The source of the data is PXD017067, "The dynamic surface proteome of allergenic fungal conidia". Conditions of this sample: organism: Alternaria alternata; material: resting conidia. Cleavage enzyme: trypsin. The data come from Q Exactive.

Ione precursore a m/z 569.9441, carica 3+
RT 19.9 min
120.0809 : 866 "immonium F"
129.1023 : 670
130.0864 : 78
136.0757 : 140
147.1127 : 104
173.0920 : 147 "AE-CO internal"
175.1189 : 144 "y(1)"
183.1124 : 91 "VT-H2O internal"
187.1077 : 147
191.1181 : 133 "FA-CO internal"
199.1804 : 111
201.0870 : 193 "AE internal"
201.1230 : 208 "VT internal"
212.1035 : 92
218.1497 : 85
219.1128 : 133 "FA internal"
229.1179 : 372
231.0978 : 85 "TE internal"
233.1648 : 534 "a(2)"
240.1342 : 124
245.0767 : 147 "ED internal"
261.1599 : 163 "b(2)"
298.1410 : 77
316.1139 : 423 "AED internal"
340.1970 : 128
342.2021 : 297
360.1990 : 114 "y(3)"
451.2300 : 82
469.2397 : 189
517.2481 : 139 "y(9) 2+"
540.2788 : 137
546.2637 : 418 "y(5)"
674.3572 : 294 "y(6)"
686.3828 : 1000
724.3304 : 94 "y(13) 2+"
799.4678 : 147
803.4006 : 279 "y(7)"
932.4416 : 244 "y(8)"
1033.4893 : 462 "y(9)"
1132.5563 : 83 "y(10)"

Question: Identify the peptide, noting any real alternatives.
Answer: IFAEDVTEEKGENAR, 99%